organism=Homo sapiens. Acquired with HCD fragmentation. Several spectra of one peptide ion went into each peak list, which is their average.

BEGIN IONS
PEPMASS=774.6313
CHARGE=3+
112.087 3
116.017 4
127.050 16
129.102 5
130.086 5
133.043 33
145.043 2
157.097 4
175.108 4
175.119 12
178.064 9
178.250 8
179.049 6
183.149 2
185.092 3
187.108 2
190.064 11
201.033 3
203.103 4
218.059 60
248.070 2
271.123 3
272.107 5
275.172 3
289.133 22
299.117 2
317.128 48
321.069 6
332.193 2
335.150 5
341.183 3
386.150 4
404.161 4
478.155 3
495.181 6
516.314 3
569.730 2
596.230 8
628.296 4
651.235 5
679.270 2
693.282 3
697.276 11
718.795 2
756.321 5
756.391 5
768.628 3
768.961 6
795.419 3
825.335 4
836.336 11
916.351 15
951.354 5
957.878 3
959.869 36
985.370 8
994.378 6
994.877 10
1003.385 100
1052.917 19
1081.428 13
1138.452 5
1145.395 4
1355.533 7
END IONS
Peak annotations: 175.12: y1, 335.15: y2, 495.18: y3, 596.23: y4, 697.28: y5, 825.34: y6, 985.37: y7, 1145.40: y8, 1355.53: y10, 756.32: y11^2, 836.34: y12^2, 916.35: y13^2, 959.87: y14^2, 1003.39: y15^2, 1052.92: y16^2, 1081.43: y17^2, 218.06: b2, 317.13: b3, 404.16: b4, 994.38: b16^2, 478.16: y3-17, 679.27: y5-18, 951.35: y14-17^2, 994.88: y15-17^2, 299.12: b3-18, 386.15: b4-18, 133.04: a1, 190.06: a2, 289.13: a3, 768.63: p-18^3, 768.96: p-17^3, 129.10: int GV-28, 157.10: int GV, 175.11: int TT-28, 185.09: int TT-18, 187.11: int VS, 203.10: int TT, 248.07: int SC[+57.0215], 321.07: int C[+57.0215]C[+57.0215], 112.09: imm. R-17
Top candidate: C[+57.0215]GVSSC[+57.0215]C[+57.0215]RPLC[+57.0215]C[+57.0215]QTTC[+57.0215]C[+57.0215]R [99%]
Formula: C84H144N32O31S7; Matched intensity: 83%; Bond coverage: 16 of 17; Residues the ladder does not order: P9-L10